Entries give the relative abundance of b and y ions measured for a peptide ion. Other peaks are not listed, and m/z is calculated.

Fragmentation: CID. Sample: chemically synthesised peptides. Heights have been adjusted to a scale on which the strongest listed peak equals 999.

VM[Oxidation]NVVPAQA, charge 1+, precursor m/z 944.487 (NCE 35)
361.154	80	b3+
386.203	999	y4+
460.222	160	b4+
485.272	160	y5+
559.291	679	b5+
584.340	50	y6+
656.344	30	b6+
698.383	70	y7+
727.381	270	b7+
845.419	10	y8+
855.439	969	b8+

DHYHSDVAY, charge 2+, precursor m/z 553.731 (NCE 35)
182.081	100	y1+
253.118	170	y2+
378.141	60	b6++
427.675	380	b7++
463.194	999	b8++
496.217	30	y8++
755.274	50	b6+
854.343	310	b7+
925.380	250	b8+

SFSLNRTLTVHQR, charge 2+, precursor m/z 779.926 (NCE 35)
235.108	61	b2+
303.178	182	y2+
322.140	121	b3+
435.224	30	b4+
440.236	424	y3+
505.796	151	y8++
510.777	30	b9++
539.305	333	y4+
549.267	30	b5+
560.311	30	b10++
562.818	61	y9++
619.360	212	y10++
628.841	212	b11++
640.353	575	y5+
662.876	121	y11++
692.870	333	b12++
705.368	363	b6+
736.410	424	y12++
753.437	696	y6+
806.416	91	b7+
854.484	999	y7+
919.500	182	b8+
1020.547	242	b9+
1119.616	908	b10+
1256.675	575	b11+
1384.733	696	b12+

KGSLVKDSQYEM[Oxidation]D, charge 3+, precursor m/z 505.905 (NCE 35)
281.080	90	y2+
307.205	30	b6++
364.719	20	b7++
386.240	20	b4+
408.235	30	b8++
410.123	40	y3+
472.264	120	b9++
485.308	999	b5+
553.796	80	b10++
573.186	70	y4+
613.403	10	b6+
618.317	360	b11++
622.279	20	y10++
665.795	10	y11++
691.835	480	b12++
694.306	20	y12++
701.245	10	y5+

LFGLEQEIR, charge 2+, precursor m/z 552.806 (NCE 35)
175.119	30	y1+
261.160	180	b2+
288.203	80	y2+
318.181	150	b3+
417.246	70	y3+
422.730	30	y7++
431.265	70	b4+
496.264	260	y8++
545.304	150	y4+
560.308	20	b5+
674.347	410	y5+
688.366	30	b6+
787.431	70	y6+
817.409	60	b7+
844.452	999	y7+
930.493	60	b8+
991.521	40	y8+